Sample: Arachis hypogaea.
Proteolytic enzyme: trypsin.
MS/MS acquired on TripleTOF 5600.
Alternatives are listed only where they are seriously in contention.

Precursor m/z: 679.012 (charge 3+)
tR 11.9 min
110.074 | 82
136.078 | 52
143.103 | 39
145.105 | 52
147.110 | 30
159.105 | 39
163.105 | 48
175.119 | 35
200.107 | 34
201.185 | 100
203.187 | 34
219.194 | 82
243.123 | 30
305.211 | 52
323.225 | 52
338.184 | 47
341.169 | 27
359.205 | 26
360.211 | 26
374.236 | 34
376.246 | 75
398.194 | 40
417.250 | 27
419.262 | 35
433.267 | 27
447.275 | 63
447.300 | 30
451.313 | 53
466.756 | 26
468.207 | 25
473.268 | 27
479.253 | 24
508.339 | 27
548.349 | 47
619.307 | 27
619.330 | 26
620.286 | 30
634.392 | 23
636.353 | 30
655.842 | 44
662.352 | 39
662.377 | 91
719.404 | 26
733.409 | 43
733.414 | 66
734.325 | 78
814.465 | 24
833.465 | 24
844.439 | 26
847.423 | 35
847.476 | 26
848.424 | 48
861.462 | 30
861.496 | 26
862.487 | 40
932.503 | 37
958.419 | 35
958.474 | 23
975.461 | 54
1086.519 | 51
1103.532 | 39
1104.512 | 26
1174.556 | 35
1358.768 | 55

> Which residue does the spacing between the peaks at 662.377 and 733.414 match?
The step is 71.037; alanine (A) has residue mass 71.037 and matches it.

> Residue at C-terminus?
Leucine or isoleucine [L/I].

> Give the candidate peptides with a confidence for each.
[+304.2054]-AATNAQAQQLDSDREL - near certain

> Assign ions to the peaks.
intact tag	305.211
b1	376.246
y3	417.250
y5	619.307
b4	662.377
b5	733.414
y6	734.325
b6-NH3	844.439
y7	847.423
b6	861.462
b7	932.503
y8	975.461
y9-NH3	1086.519
y9	1103.532
y10	1174.556

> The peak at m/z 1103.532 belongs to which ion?
m/z 1103.532 is y9: the last 9 residues (QQLDSDREL), charge 1+.

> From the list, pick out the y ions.
y3, y5, y6, y7, y8, y9 and y10.

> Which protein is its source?
Thioredoxin domain-containing protein (Ahy_B06g081145, A0A444YKB7), residues 183 to 198; it is shared, with other genes numbering 4.